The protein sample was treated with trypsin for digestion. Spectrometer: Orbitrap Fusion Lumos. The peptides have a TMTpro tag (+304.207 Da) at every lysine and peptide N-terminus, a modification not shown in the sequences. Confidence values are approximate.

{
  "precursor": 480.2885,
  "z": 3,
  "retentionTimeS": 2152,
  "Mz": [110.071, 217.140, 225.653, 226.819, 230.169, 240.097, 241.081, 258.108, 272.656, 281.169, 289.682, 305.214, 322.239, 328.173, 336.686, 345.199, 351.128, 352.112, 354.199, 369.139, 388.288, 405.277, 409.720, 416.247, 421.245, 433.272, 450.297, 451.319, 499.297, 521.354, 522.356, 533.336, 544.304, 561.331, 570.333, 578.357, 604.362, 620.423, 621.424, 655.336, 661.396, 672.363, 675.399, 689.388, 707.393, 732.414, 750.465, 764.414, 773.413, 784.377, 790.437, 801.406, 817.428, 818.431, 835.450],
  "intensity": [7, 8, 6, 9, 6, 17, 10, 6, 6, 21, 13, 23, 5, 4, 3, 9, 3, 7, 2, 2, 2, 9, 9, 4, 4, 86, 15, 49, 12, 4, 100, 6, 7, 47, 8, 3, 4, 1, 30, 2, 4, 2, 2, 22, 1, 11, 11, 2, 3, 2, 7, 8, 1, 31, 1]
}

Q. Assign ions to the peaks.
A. y2 (522.356), b1 (433.272), y1 (451.319), b2 (561.331), b4 (818.431), y3 (621.424), cleaved tag (305.214), b3 (689.388), internal-QE-18 (240.097), y4 (750.465), a1 (405.277), b4-17 (801.406), a4 (790.437), b2-17 (544.304), a2 (533.336), internal-QE (258.108), a3 (661.396), b3-17 (672.363)

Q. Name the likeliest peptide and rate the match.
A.
#1 QQQEVAK	99%

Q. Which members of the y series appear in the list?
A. y1, y2, y3 and y4.

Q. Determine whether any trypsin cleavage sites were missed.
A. No missed sites.

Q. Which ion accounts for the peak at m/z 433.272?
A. The ion b1 accounts for m/z 433.272: the first residue (Q), charge 1+.